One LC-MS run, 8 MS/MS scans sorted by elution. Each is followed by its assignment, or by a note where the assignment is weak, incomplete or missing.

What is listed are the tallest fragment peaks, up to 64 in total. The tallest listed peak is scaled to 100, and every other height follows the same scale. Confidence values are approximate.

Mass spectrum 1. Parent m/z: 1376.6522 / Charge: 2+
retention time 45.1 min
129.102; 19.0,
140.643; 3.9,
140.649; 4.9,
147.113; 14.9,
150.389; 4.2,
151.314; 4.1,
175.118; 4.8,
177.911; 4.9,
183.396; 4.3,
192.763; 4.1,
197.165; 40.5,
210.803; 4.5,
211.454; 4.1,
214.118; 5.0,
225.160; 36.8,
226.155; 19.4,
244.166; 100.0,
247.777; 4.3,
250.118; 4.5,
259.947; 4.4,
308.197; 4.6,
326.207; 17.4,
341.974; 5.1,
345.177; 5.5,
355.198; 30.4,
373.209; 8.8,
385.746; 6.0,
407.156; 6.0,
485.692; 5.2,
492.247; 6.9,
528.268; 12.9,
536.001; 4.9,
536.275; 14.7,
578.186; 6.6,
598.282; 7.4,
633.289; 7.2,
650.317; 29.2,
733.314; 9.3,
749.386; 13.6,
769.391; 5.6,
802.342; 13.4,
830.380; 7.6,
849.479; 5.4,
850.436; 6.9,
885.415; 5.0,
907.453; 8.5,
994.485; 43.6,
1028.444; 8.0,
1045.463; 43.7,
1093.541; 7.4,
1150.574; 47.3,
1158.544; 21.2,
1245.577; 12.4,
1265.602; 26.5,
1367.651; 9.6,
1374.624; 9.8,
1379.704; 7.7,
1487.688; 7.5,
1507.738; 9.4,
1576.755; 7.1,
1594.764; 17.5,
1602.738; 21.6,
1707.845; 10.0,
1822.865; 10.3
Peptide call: [Delta:H(2)C(2)]-VVTSDNC[Carbamidomethyl]KDLSEIDGVSGTVNYEPK
ID confidence: very likely
Precursor error: -0.4 ppm; Bonds covered: 21 of 24
Peaks accounted for:
147.11: y1+
244.17: y2+
373.21: y3+
536.28: y4+
650.32: y5+
749.39: y6+
850.44: y7+
907.45: y8+
994.49: y9+
1150.57: y11+
1265.60: y12+
1507.74: y14+
1594.76: y15+
1707.85: y16+
1822.87: y17+
225.16: b2+
326.21: b3+
528.27: b5+
802.34: b7+
1045.46: b9+
1158.54: b10+
1245.58: b11+
1374.62: b12+
1602.74: b14+
830.38: b15++
129.10: y1-H2O+
226.16: y2-H2O+
355.20: y3-H2O+
633.29: y5-NH3+
1576.76: y15-H2O+
308.20: b3-H2O+
1028.44: b9-NH3+
197.17: a2+
1367.65: p-H2O++
214.12: int. VN
345.18: int. VSGT
407.16: int. NYE

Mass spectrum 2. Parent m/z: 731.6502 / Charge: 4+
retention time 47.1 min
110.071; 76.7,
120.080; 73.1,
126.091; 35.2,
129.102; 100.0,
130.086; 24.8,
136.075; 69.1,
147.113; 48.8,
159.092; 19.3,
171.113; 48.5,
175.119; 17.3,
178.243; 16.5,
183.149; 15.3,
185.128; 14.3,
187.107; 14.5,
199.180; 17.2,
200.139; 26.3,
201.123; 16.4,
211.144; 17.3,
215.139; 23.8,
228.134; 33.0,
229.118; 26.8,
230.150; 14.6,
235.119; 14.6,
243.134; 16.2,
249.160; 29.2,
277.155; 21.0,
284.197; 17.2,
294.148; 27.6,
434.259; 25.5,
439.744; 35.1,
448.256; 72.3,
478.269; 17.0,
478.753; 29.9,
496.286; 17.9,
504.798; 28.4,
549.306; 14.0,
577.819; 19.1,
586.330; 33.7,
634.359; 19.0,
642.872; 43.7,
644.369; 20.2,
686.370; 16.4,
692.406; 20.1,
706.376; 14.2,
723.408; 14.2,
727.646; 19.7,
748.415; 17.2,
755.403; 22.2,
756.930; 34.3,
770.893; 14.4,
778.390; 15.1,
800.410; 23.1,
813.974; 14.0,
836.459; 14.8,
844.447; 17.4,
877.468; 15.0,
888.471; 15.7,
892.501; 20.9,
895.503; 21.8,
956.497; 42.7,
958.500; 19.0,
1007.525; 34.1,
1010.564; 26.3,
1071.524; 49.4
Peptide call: [Acetyl]-KLIYTPHIYLVELNIDGVNHAAIM[Oxidation]K
ID confidence: very likely
Precursor error: +1.4 ppm; Bonds covered: 16 of 24; Source protein: Large ribosomal subunit protein bL25 (rplY, A0A2M8TU77); Organism: Prevotella intermedia
Peaks accounted for:
147.11: y1+
294.15: y2+
478.27: y4+
549.31: y5+
686.37: y6+
800.41: y7+
956.50: y9+
478.75: y9++
1071.52: y10+
706.38: y13++
770.89: y14++
958.50: y17++
171.11: b1+
284.20: b2+
895.50: b7+
448.26: b7++
504.80: b8++
586.33: b9++
642.87: b10++
692.41: b11++
756.93: b12++
129.10: y1-H2O+
130.09: y1-NH3+
230.15: y2-CH4SO+
892.50: y9-CH4SO+
1007.53: y10-CH4SO+
644.37: b5-NH3+
439.74: b7-NH3++
496.29: b8-NH3++
577.82: b9-NH3++
634.36: b10-NH3++
748.42: b12-NH3++
185.13: int. AI
200.14: int. LN-CO
201.12: int. VE-CO
215.14: int. EL-CO
228.13: int. LN
229.12: int. VE
235.12: int. PH
243.13: int. EL
249.16: int. IY-CO
277.16: int. IY
110.07: imm. H
136.08: imm. Y

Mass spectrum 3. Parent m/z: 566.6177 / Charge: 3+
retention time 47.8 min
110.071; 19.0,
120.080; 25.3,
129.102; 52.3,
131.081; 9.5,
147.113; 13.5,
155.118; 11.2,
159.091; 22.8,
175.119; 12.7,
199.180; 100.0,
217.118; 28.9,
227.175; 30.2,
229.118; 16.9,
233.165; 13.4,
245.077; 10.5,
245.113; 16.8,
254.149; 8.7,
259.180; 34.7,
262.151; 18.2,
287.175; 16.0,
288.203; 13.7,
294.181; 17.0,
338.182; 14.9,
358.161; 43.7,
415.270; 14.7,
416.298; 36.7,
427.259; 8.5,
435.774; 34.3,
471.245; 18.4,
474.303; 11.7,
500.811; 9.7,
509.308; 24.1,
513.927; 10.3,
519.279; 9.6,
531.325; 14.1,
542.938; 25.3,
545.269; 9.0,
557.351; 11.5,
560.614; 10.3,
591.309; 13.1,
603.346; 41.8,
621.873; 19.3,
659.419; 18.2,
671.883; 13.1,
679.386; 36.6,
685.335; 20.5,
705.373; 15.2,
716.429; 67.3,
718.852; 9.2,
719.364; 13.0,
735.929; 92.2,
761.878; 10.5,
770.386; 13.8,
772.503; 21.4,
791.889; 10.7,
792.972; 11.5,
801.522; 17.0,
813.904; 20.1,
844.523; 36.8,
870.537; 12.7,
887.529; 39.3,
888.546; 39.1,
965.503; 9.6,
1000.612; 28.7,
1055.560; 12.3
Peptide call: ASGITGEVLLQSLESR with a calcium ion in place of two protons (+37.947 Da); the site is not settled
ID confidence: toss-up
Peaks accounted for:
175.12: y1+
262.15: y2+
591.31: y5+
719.36: y6+
685.34: y12++
770.39: y14++
513.93: y14+++
813.90: y15++
542.94: y15+++
761.88: y14-NH3++
131.08: a2+
560.61: p-H2O+++

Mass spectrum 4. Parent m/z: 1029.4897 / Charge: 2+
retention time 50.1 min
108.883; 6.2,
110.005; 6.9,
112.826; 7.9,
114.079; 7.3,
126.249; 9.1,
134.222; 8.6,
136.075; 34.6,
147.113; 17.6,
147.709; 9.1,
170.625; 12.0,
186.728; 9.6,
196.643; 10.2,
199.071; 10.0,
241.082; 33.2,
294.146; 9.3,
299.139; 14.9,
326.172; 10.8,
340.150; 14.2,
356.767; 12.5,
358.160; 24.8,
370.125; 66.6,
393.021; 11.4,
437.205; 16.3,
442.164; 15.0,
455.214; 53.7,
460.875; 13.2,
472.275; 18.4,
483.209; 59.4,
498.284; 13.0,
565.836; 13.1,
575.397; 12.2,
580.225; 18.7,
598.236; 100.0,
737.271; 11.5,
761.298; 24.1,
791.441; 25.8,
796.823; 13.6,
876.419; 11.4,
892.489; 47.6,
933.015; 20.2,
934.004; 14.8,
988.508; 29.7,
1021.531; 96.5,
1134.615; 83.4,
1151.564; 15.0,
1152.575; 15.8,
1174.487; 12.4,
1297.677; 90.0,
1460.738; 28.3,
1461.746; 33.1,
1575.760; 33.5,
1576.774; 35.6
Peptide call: [Glu->pyro-Glu]-EEEIDYYIETYRPLDK
ID confidence: likely
Peaks accounted for:
147.11: y1+
472.28: y4+
791.44: y6+
892.49: y7+
1021.53: y8+
1134.62: y9+
1297.68: y10+
1460.74: y11+
1575.76: y12+
241.08: b2+
370.13: b3+
483.21: b4+
598.24: b5+
761.30: b6+
580.23: b5-H2O+
455.21: a4+
326.17: int. PLD
340.15: int. EID-H2O
358.16: int. EID
442.16: int. DYY
136.08: imm. Y
1461.75: y11+ iso1
1576.77: y12+ iso1

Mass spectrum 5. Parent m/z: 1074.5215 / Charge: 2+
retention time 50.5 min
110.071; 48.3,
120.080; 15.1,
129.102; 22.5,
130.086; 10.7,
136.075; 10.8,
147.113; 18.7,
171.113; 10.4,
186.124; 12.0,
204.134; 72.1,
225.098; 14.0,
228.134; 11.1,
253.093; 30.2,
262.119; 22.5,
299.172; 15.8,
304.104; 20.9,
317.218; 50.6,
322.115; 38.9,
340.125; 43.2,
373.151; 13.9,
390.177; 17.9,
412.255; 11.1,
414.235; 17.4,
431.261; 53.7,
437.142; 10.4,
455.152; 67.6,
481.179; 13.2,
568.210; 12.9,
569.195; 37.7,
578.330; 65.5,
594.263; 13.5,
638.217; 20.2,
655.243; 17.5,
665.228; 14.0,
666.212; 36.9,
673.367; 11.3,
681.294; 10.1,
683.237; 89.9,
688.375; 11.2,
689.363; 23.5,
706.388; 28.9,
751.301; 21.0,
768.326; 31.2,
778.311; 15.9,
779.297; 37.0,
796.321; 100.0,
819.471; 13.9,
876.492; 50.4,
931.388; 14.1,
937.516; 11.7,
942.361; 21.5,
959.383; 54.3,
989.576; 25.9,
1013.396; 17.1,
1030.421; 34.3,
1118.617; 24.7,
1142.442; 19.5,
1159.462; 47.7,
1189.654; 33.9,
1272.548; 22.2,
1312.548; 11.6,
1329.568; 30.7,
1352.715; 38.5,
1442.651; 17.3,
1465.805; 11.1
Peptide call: DSHDNNLYAELGLQFNLGK
ID confidence: near certain
Precursor error: +0.0 ppm; Bonds covered: 16 of 18; Specificity: one end was not made by the enzyme
Peaks accounted for:
147.11: y1+
204.13: y2+
317.22: y3+
431.26: y4+
578.33: y5+
706.39: y6+
819.47: y7+
876.49: y8+
989.58: y9+
1118.62: y10+
1189.65: y11+
1352.72: y12+
1465.81: y13+
340.13: b3+
455.15: b4+
569.20: b5+
683.24: b6+
796.32: b7+
959.38: b8+
1030.42: b9+
1159.46: b10+
1272.55: b11+
1329.57: b12+
1442.65: b13+
129.10: y1-H2O+
130.09: y1-NH3+
186.12: y2-H2O+
414.24: y4-NH3+
689.36: y6-NH3+
322.12: b3-H2O+
437.14: b4-H2O+
665.23: b6-H2O+
666.21: b6-NH3+
778.31: b7-H2O+
779.30: b7-NH3+
942.36: b8-NH3+
1013.40: b9-NH3+
1142.44: b10-NH3+
1312.55: b12-NH3+
655.24: a6+
768.33: a7+
931.39: a8+
171.11: int. LG
225.10: int. SH
228.13: int. NL
253.09: int. HD
262.12: int. FN
299.17: int. GLQ
390.18: int. QFN
412.26: int. LGLQ
481.18: int. HDNN
110.07: imm. H
120.08: imm. F
136.08: imm. Y

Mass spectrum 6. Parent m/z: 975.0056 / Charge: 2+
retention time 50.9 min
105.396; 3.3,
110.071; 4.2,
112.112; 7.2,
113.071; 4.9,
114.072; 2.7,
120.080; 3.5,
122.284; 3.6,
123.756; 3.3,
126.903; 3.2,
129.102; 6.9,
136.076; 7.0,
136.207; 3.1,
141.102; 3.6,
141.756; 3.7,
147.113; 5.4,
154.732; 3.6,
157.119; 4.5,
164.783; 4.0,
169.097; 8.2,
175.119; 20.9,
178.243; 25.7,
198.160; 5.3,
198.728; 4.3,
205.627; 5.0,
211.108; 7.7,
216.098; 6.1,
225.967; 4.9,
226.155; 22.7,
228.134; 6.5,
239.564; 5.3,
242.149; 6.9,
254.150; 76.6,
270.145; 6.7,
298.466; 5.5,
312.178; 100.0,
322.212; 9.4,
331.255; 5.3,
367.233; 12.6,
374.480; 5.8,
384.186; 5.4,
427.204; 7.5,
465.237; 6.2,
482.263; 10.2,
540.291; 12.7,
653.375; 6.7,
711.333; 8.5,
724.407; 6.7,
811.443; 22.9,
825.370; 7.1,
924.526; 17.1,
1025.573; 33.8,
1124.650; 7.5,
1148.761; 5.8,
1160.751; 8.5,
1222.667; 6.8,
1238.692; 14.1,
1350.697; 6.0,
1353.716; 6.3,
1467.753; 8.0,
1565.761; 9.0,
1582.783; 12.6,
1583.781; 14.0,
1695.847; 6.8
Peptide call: [Delta:H(2)C(2)]-INIDNDNVTLSAIIDHR
ID confidence: very likely
Precursor error: -2.4 ppm; Bonds covered: 15 of 16; Source protein: Glutamine--fructose-6-phosphate aminotransferase [isomerizing] (glmS, A0A1P8JKJ2); Organism: Prevotella intermedia
Peaks accounted for:
175.12: y1+
312.18: y2+
427.20: y3+
540.29: y4+
653.38: y5+
724.41: y6+
811.44: y7+
924.53: y8+
1025.57: y9+
1124.65: y10+
1238.69: y11+
1353.72: y12+
1467.75: y13+
1582.78: y14+
1695.85: y15+
254.15: b2+
367.23: b3+
482.26: b4+
711.33: b6+
825.37: b7+
1565.76: y14-NH3+
465.24: b4-NH3+
112.11: a1+
226.16: a2+
228.13: int. NI
110.07: imm. H
1583.78: y14+ iso1

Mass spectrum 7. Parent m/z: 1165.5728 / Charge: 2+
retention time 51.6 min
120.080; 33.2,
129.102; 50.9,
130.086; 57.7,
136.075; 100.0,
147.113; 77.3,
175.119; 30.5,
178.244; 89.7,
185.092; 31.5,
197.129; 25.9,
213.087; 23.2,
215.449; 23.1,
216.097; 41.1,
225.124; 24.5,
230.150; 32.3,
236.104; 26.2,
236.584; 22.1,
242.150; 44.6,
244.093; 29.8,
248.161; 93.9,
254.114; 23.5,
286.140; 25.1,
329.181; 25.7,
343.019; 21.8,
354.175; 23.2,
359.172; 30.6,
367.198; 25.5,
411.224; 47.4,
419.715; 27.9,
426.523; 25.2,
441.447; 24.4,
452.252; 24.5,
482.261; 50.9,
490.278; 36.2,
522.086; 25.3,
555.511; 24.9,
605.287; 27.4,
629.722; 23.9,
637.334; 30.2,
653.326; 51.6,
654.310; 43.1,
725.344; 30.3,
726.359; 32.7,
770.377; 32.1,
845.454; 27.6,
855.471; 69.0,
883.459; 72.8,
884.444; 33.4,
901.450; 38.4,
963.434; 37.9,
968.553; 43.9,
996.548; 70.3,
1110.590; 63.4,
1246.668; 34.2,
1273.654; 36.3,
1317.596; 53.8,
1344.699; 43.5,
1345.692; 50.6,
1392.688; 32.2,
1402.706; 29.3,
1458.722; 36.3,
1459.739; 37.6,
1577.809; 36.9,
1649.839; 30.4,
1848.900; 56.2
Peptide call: not identified

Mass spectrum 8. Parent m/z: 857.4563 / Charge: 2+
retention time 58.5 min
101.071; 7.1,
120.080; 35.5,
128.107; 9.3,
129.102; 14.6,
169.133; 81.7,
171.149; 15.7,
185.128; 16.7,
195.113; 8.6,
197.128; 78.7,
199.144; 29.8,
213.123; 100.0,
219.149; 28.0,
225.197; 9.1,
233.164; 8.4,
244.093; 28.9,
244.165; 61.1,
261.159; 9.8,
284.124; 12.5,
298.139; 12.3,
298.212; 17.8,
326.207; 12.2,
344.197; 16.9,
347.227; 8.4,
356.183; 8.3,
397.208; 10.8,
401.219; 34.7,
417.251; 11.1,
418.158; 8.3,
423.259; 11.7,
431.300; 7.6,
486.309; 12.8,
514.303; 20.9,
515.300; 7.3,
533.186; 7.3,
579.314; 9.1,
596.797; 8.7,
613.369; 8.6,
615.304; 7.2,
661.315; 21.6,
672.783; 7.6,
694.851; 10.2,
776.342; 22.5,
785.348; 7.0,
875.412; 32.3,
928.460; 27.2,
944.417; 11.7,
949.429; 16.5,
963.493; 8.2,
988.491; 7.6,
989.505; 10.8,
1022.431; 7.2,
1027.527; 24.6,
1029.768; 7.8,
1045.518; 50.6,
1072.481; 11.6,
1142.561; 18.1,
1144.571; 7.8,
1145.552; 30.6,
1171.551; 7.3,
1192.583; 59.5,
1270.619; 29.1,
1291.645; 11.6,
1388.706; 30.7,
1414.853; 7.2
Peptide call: [Acetyl]-LGIPVFGIVDTNSDPK
ID confidence: likely
Peaks accounted for:
244.17: y2+
661.32: y6+
776.34: y7+
875.41: y8+
988.49: y9+
1045.52: y10+
1192.58: y11+
596.80: y11++
1291.65: y12+
1388.71: y13+
694.85: y13++
213.12: b2+
326.21: b3+
423.26: b4+
129.10: y1-H2O+
195.11: b2-H2O+
128.11: a1+
185.13: a2+
298.21: a3+
169.13: int. PV-CO
197.13: int. PV
344.20: int. PVF
401.22: int. PVFG
417.25: int. VFGI
418.16: int. DTNS
514.30: int. PVFGI
613.37: int. PVFGIV
120.08: imm. F

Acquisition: The sample originates from Prevotella intermedia ATCC 25611 = DSM 20706. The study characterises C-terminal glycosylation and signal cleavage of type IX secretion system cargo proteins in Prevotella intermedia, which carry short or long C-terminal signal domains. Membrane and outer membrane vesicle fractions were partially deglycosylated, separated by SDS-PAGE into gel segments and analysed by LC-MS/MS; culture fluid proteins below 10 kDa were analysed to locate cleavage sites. Sample details: strain: ATCC 25611; medium: brain-heart infusion and tryptic soy broth with hemin, vitamin K and cysteine; time: 24 h growth. The protease here was trypsin. For these measurements the instrument was Orbitrap Fusion Lumos.